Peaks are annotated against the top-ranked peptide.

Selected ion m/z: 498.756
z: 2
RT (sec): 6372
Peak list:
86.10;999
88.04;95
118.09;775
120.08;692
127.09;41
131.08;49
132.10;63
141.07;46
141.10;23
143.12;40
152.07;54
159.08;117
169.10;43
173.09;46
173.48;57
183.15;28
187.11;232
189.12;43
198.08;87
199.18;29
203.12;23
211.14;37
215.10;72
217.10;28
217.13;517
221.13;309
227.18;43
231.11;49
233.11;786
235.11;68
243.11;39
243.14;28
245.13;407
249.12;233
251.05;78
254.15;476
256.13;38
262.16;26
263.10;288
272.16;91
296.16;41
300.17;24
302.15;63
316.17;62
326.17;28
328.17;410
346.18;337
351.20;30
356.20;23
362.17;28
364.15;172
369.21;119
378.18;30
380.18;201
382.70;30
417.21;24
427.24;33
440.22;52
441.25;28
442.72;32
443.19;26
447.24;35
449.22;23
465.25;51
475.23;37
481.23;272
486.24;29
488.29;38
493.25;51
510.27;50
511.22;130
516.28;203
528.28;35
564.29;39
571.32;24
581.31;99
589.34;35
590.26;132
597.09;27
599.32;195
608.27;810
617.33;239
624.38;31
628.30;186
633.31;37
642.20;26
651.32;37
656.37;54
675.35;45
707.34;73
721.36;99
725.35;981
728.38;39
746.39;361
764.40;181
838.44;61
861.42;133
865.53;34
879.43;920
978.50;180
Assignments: y1+ +V 118.09 | y2+ +D 233.11 | y3+ +F 380.18 | y4+ +T 481.23 | y5+ +F 628.30 | y6+ +P 725.35 | y7+ +L 838.44 | b2+ +AS 159.08 | b3+ +L 272.16 | b4+ +P 369.21 | b5+ +F 516.28 | b6+ +T 617.33 | b7+ +F 764.40 | b8+ +D 879.43 | y2-H2O+ 215.10 | y3-H2O+ 362.17 | y6-H2O+ 707.34 | b2-H2O+ 141.07 | b3-H2O+ 254.15 | b4-H2O+ 351.20 | b6-H2O+ 599.32 | b7-H2O+ 746.39 | b8-H2O+ 861.42 | a2+ 131.08 | a5+ 488.29 | a6+ 589.34 | int. LP-CO 183.15 | int. LP 211.14 | int. PF-CO 217.13 | int. FT-CO 221.13 | int. FT-H2O 231.11 | int. FD-CO 235.11 | int. PF 245.13 | int. FT 249.12 | int. FD 263.10 | int. PFT-H2O 328.17 | int. PFT 346.18 | int. TFD 364.15 | int. PFTF 493.25 | int. FTFD 511.22 | int. PFTFD 608.27 | Imm-L/I 86.10 | Imm-D 88.04 | Imm-F 120.08
Peptide: ASLPFTFDV, very high
Elemental formula: C48H69N9O14
Theoretical neutral mass: 995.4964 Da
Protein match: 5'-3' exoribonuclease 2 (XRN2, Q9H0D6)
Residues: 320-328
Taxon: Homo sapiens
Precursor neutral mass: 995.497 Da
Order taken from the database: A1-S2

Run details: The biological material was derived from Homo sapiens. Sample details: run type: fraction series; strain: SK-N-MC expressing HLA-A*02:01; material: cells; health: Ewing sarcoma; treatment: untreated; extract: HLA class I peptides (bb7.2 immunoprecipitation); fraction: 8. Data were acquired on peptides that had not been treated with a protease. The mass spectrometer used for acquisition was Orbitrap Fusion.